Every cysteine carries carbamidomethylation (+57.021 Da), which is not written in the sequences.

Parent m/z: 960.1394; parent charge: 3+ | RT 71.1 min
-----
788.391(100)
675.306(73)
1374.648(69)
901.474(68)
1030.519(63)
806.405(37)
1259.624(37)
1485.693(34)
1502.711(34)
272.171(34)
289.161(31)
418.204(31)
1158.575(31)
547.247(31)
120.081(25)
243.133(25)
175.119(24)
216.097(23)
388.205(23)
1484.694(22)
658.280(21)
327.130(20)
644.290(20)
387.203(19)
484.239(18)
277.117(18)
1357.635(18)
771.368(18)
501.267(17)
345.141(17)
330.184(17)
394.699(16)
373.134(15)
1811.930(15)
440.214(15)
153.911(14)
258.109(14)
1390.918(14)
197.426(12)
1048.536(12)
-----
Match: [Carbamyl]-LTKDFSALESQLQDTQELLQEENR
Reliability: almost certain
Monoisotopic mass: 2877.3992 Da
Mass error: -1.0 ppm
Share of listed intensity explained: 82%
Bonds covered: 15 of 23
From protein: Myosin-9 (MYH9, P35579)
Organism: Homo sapiens
Interpreted peaks: 120.08: F immonium, 175.12: y1, 216.10: int(SQ), 243.13: int(LE), 258.11: int(QE), 289.16: y2, 327.13: int(ESQ-H2O), 345.14: int(ESQ), 373.13: int(EEN), 394.70: y6++, 418.20: y3, 484.24: b4-NH3, 501.27: b4, 547.25: y4, 658.28: y5-NH3, 675.31: y5, 771.37: y6-NH3, 788.39: y6, 806.41: b7, 901.47: y7, 1030.52: y8, 1048.54: b9, 1158.58: y9, 1259.62: y10, 1357.64: y11-NH3, 1374.65: y11, 1484.69: y12-H2O, 1485.69: y12-NH3, 1502.71: y12

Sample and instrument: Sample source (organism): Homo sapiens. Sample details: clinical group: histologically normal; time: adult; material: CD4+ T cells; extract: basic reversed-phase peptide fractionation; method: basic reversed-phase fractionation, LTQ Orbitrap Elite; fraction: 07. The enzyme used for digestion was trypsin. Fragmentation method: HCD.